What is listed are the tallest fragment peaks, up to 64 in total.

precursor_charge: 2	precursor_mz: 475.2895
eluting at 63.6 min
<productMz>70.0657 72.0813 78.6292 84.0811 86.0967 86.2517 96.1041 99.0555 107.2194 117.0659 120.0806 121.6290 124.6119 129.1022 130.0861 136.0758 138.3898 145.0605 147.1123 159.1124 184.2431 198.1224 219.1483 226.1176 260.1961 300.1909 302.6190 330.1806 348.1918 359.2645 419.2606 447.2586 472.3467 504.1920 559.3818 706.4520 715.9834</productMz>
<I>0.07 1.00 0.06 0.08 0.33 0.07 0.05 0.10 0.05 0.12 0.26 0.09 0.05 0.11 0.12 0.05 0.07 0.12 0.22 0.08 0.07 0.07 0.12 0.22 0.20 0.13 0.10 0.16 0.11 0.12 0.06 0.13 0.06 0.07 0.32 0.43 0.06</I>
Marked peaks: 147.1123 -> y1+ +K, 260.1961 -> y2+ +L, 359.2645 -> y3+ +V, 472.3467 -> y4+ +I, 559.3818 -> y5+ +S, 706.4520 -> y6+ +F, 145.0605 -> b2+ +GS, 129.1022 -> y1-H2O+, 130.0861 -> y1-NH3+, 226.1176 -> b3-H2O+, 117.0659 -> a2+, 300.1909 -> int SIV, 330.1806 -> int FSI-H2O, 348.1918 -> int FSI, 447.2586 -> int VFSI, 72.0813 -> immonium V, 84.0811 -> immonium K-NH3, 86.0967 -> immonium L/I, 120.0806 -> immonium F
Proposed peptides:
* GSVFSIVLK - 99%
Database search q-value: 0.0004
Organism: Aspergillus brasiliensis
Neutral mass: 948.564 Da
Order taken from the database: G1-S2

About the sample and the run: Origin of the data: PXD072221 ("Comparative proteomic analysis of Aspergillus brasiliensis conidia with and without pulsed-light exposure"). Organism: Aspergillus brasiliensis CBS 101740. Conditions of this sample: strain: CBS 101740; material: conidia; treatment: pulsed light; dose: 1.24 J/cm2. The protease used was trypsin. Spectra from Q Exactive HF.